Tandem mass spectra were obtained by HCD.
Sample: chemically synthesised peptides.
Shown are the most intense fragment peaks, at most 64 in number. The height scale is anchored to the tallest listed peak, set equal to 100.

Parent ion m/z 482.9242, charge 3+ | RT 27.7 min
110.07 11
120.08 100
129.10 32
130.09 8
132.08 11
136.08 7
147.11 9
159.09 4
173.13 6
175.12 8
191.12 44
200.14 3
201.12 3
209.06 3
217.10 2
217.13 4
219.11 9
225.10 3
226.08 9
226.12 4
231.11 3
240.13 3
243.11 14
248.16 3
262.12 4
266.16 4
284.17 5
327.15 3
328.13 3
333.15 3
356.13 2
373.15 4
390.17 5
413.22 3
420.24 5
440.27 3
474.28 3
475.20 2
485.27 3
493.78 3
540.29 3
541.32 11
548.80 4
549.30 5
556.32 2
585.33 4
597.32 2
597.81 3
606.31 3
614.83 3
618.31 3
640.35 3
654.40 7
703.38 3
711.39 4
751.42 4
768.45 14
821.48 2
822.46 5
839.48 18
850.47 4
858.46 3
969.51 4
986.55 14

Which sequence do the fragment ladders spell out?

Precursor: m/z 482.9242; charge: 3+; neutral mass: 1445.751 Da.

y ions in order from the C-terminus, measured from water plus a proton (19.018):
y1 147.11: +128.09 = K
y2 284.17: +137.06 = H
y3 440.27: +156.10 = R
y4 541.32: +101.05 = T
y5 654.40: +113.08 = L/I
y6 768.45: +114.05 = N
y7 839.48: +71.03 = A
y8 986.55: +147.07 = F
What remains between the final y ion and the whole peptide (MH+)? 460.21 = a gap, left open

Take a proton (1.007) as the start and read the b series from the N-terminus:
b2 219.11: +218.10 = a gap that fits A + F (order open)
b3 333.15: +114.04 = N

b 333.15 plus y 986.55 differs from the neutral mass plus two protons by 128.07 = Q

Combined: <gap 218.10>NQFANLTRHK. These steps give only the mass of each gap. Any L could be I.

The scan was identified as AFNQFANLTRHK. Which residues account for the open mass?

Gap 218.10 -> AF (218.106)
Whole peptide: calculated 1445.753 Da, measured 1445.751.

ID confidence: 99%
Assigned peaks: {"110.07": "imm H", "120.08": "imm F", "129.10": "y1-H2O", "130.09": "y1-NH3", "147.11": "y1", "191.12": "a2", "219.11": "b2", "243.11": "int(NQ)", "262.12": "int(FN)", "266.16": "y2-H2O", "284.17": "y2", "333.15": "b3", "420.24": "y7(2+)", "440.27": "y3", "493.78": "y8(2+)", "541.32": "y4", "548.80": "y9-H2O(2+)", "549.30": "y9-NH3(2+)", "606.31": "y10-NH3(2+)", "614.83": "y10(2+)", "654.40": "y5", "751.42": "y6-NH3", "768.45": "y6", "821.48": "y7-H2O", "822.46": "y7-NH3", "839.48": "y7", "986.55": "y8"}